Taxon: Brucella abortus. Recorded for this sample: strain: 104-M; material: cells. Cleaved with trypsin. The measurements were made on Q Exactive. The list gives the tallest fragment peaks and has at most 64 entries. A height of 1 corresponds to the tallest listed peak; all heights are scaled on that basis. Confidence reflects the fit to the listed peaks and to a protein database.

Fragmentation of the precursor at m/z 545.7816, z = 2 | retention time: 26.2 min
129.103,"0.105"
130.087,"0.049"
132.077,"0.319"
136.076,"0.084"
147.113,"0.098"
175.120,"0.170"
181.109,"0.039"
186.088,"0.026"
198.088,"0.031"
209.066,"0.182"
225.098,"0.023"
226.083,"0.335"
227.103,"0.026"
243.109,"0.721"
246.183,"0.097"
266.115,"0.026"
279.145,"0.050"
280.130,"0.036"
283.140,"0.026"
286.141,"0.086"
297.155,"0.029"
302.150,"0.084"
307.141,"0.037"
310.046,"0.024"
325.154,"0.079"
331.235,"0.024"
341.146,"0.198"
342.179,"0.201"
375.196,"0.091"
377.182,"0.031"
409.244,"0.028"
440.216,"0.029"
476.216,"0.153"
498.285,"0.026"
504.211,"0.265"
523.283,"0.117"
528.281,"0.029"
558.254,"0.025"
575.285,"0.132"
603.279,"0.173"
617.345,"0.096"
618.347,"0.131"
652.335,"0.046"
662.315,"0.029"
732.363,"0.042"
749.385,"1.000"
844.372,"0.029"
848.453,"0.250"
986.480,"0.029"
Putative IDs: {"NQVPENYVK": "99%"}
PTMs: none
Formula: C48H75N13O16
Theoretical neutral mass: 1089.5455 Da
Precursor error: +2.9 ppm
Share of listed intensity explained: 69%
From protein: Vitamin B12-dependent ribonucleotide reductase (BruAb1_1048, Q57D87)
Organism: Brucella abortus
Neutral mass: 1089.549 Da
Order not shown by the fragments: N1-Q2
Annotated peaks:
749.385	y6
243.109	b2
226.083	b2-NH3
504.211	int PENY
848.453	y7
342.179	b3
341.146	int PEN
603.279	int PENYV
523.283	y4
129.103	y1-H2O
147.113	y1
246.183	y2
375.196	y6 2+
136.076	imm. Y
325.154	b3-NH3
130.087	y1-NH3
652.335	y5
732.363	y6-NH3
377.182	int NYV
440.216	int VPEN
409.244	y3
227.103	int PE
225.098	b2-H2O